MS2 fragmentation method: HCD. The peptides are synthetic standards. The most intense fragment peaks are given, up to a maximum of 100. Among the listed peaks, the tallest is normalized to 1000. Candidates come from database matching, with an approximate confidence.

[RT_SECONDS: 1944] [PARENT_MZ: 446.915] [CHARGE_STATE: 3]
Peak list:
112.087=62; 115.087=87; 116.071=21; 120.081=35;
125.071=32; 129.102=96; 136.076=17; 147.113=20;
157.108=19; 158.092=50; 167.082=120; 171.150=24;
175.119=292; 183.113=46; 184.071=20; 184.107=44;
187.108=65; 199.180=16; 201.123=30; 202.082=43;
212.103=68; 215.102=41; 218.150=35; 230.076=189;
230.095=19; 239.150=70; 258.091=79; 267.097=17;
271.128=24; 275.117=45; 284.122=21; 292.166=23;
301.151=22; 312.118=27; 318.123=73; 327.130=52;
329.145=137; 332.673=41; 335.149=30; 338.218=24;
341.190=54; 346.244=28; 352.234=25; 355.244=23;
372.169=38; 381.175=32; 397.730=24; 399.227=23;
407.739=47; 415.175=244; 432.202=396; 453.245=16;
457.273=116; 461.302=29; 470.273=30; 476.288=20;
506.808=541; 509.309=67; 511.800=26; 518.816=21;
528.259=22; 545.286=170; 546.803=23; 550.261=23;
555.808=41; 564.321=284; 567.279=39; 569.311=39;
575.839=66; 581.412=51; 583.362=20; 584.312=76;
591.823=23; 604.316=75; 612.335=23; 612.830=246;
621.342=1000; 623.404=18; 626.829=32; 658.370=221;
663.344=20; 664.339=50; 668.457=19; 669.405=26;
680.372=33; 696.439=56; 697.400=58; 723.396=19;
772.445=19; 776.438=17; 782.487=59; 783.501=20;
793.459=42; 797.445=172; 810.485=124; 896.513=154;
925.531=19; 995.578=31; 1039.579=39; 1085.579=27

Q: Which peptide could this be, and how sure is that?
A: PNDVVRILPC(cam)R
P(correct): 0.99

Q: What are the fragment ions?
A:
112.09 → imm(R-NH3)
157.11 → y1-H2O
158.09 → y1-NH3
175.12 → y1
184.11 → a2
187.11 → internal-DV-CO
202.08 → internal-ND-CO
212.10 → b2
215.10 → internal-DV
230.08 → internal-ND
230.10 → internal-PC(cam)-CO
258.09 → internal-PC(cam)
318.12 → y2-NH3
327.13 → b3
329.15 → internal-NDV
332.67 → b6-NH3++
335.15 → y2
341.19 → b6++
355.24 → internal-VVR
397.73 → b7++
399.23 → y6-NH3++
407.74 → y6++
415.18 → y3-NH3
432.20 → y3
457.27 → y7++
470.27 → internal-DVVR
506.81 → y8++
528.26 → y4-NH3
545.29 → y4
555.81 → y9-NH3++
564.32 → y9++
612.34 → y10-H2O++
612.83 → y10-NH3++
621.34 → y10++
658.37 → y5
664.34 → b6-NH3
776.44 → b7-H2O
797.45 → y6-NH3
896.51 → y7-NH3
995.58 → y8-NH3